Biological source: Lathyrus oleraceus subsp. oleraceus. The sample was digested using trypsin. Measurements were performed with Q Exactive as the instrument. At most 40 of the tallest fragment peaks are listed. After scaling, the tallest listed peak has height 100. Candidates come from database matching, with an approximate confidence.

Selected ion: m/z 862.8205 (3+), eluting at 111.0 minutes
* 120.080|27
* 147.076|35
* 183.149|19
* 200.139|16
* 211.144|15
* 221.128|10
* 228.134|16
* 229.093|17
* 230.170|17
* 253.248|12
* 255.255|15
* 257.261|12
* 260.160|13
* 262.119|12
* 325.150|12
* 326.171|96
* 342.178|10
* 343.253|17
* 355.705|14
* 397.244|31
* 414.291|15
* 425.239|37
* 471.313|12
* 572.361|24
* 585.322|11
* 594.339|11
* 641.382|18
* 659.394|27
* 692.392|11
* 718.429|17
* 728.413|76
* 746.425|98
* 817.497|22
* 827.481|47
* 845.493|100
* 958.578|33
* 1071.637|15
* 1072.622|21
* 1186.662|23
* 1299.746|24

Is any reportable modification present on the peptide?
Yes. Present: a TMT 6/10/11-plex tag on the N-terminus.

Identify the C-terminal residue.
Q (glutamine).

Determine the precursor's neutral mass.
Taking the proton mass 1.00728 off the m/z and then multiplying by 3 gives 2585.440 Da.

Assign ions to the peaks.
| m/z | ion |
|---|---|
| 147.076 | y(1) |
| 260.160 | y(2) |
| 343.253 | b(1) |
| 414.291 | b(2) |
| 471.313 | b(3) |
| 572.361 | b(4) |
| 659.394 | b(5) |
| 746.425 | b(6) |
| 845.493 | b(7) |
| 958.578 | b(8) |
| 1072.622 | b(9) |
| 1186.662 | b(10) |
| 1299.746 | b(11) |
| 641.382 | b(5)-18 |
| 728.413 | b(6)-18 |
| 827.481 | b(7)-18 |
| 718.429 | a(6) |
| 817.497 | a(7) |
| 183.149 | int(LP-28) |
| 200.139 | int(IN-28) |
| 211.144 | int(LP) |
| 228.134 | int(IN) |
| 229.093 | int(NN) |
| 262.119 | int(FN) |
| 326.171 | int(PLD) |
| 342.178 | int(INN) |
| 425.239 | int(PLDV) |
| 120.080 | imm. F |
| 230.170 | cleaved tag |

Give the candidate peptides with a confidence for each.
(+229.16)-LAGTSSVINNLPLDVVAATFNLQ (near certain)

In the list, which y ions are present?
y1 and y2.

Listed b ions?
b1, b2, b3, b4, b5, b6, b7, b8, b9, b10 and b11.

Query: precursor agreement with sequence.
The deviation from the calculated m/z of 862.8162 is +5.0 ppm.